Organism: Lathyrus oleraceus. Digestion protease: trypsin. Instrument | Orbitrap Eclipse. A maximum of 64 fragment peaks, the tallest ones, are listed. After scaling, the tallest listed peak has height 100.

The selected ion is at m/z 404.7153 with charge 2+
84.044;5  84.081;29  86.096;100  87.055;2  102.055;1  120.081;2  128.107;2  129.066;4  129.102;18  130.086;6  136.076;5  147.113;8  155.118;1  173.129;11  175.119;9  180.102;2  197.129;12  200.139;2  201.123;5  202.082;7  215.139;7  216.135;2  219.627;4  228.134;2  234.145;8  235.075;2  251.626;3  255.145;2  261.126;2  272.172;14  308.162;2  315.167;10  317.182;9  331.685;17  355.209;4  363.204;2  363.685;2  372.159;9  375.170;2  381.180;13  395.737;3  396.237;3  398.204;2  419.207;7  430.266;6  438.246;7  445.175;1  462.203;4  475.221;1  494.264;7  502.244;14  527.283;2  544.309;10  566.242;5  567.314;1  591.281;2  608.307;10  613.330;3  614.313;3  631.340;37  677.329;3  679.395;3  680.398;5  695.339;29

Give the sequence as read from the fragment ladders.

The precursor's neutral mass is 807.416 Da, given m/z 404.7153 and charge 2+.

Starting from water plus a proton (19.018), the y series reads from the C-terminus:
y1 147.113: +128.095 = K
y2 234.145: +87.032 = S
y3 381.180: +147.035 = M(+15.99)
y4 494.264: +113.084 = L/I
y5 608.307: +114.043 = N
y6 695.339: +87.032 = S
Step from the final y ion to the whole peptide (MH+): 113.08 = L/I

b ladder (N-terminus first), start = proton (1.007):
b2 201.123: +200.116 = a gap, perhaps L/I + S, or T + V
b3 315.167: +114.044 = N

For the matched peptide, ISNLM[Oxidation]SK, the calculated mass is 807.416 Da. Note that the steps do not separate L from I.

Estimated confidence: 99%
Matched peaks: imm(K-NH3) 84.08, imm(L/I) 86.10, imm(N) 87.06, y1-H2O 129.10, y1-NH3 130.09, y1 147.11, a2 173.13, int. NL-CO 200.14, b2 201.12, int. SN 202.08, y2-H2O 216.14, int. NL 228.13, y2 234.15, int. M[Oxidation]S 235.08, int. LM[Oxidation] 261.13, b3 315.17, y3-CH4SO 317.18, int. NLM[Oxidation] 375.17, y3 381.18, y4-CH4SO 430.27, int. SNLM[Oxidation] 462.20, y4 494.26, y5-CH4SO 544.31, y5-NH3 591.28, y5 608.31, y6-CH4SO 631.34, y6-H2O 677.33, y6 695.34